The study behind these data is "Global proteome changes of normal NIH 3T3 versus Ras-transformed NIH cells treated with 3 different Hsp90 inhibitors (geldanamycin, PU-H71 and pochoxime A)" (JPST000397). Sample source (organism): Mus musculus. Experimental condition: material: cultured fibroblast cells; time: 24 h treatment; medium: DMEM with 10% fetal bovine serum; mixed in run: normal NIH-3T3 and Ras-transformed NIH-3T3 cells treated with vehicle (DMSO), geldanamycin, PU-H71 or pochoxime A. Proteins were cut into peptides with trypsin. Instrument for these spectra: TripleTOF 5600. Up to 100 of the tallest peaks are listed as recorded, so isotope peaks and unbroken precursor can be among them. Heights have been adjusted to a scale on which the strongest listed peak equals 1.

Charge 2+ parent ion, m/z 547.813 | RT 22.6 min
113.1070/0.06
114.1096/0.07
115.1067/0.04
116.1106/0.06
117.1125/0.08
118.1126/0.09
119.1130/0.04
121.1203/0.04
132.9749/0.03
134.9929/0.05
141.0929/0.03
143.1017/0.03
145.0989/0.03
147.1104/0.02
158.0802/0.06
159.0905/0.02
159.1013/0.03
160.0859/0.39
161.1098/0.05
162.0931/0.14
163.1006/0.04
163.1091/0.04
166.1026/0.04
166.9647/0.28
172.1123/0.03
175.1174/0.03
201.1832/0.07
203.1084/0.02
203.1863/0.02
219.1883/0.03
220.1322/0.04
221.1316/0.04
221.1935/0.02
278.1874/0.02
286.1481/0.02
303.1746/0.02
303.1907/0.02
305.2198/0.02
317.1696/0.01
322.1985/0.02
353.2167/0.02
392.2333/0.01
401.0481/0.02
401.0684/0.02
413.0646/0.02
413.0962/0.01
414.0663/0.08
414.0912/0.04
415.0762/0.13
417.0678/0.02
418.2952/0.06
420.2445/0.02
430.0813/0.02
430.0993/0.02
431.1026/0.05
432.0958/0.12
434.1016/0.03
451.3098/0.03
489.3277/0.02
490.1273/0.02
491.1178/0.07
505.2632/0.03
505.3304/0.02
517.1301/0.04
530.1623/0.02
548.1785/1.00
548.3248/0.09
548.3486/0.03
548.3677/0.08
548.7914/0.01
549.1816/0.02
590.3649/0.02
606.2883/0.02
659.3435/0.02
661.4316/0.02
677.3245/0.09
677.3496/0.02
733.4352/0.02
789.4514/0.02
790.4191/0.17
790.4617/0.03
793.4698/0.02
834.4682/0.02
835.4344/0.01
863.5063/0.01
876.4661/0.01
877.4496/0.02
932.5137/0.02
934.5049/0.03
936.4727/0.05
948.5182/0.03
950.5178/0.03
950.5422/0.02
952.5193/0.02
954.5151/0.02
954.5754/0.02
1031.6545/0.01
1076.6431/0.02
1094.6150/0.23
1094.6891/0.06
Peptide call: [+304.2054]-LATAMAGR - 0.90
Calculated mass: 1093.6221 Da
Intensity explained: 14%
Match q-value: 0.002
Species: Mus musculus
Measured neutral mass: 1093.611 Da
Order not fixed by the main ion series: none
Fragment annotation: 113.1070 reporter; 114.1096 reporter; 115.1067 reporter; 116.1106 reporter; 117.1125 reporter; 118.1126 reporter; 119.1130 reporter; 121.1203 reporter; 175.1174 y1; 286.1481 y3-NH3; 303.1746 y3; 418.2952 b1; 489.3277 b2; 505.2632 y5; 659.3435 y7-H2O; 661.4316 b4; 677.3496 y7; 863.5063 b6